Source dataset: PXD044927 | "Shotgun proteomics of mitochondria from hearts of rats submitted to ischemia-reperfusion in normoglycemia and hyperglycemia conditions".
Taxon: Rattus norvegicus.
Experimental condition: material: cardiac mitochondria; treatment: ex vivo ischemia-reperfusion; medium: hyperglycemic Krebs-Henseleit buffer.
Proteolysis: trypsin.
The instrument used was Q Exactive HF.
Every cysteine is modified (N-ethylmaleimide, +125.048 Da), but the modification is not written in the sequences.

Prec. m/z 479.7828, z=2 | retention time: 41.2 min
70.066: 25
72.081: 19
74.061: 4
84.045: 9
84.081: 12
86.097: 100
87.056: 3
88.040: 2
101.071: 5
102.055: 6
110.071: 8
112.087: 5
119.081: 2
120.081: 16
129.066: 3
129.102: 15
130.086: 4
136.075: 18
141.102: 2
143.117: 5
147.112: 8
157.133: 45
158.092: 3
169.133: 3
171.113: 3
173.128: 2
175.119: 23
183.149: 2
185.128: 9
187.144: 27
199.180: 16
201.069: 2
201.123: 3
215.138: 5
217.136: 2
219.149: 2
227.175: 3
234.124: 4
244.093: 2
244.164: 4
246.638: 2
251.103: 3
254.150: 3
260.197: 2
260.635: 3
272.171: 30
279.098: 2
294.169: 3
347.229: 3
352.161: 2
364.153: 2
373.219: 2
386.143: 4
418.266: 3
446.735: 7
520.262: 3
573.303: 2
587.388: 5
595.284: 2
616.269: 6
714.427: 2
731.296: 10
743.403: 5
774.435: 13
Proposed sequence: AIGGELASIK
Chance of being right: 99%
Molecular formula: C42H75N11O14; Calculated monoisotopic mass: 957.5495 Da; Bonds covered: 5 of 9; Source protein: Macrophage mannose receptor 1 (Mrc1, D3ZD31); Protein's organism: Rattus norvegicus; Precursor neutral mass: 957.551 Da; Residues whose order the peaks leave open: A1-I2, G3-L6
Peak labels:
84.05,immonium E-H2O
84.08,immonium K-NH3
86.10,immonium L/I
102.06,immonium E
129.10,y1-H2O
130.09,y1-NH3
147.11,y1
157.13,a2
185.13,b2
244.09,GGE internal
260.20,y2
347.23,y3
418.27,y4
774.44,y8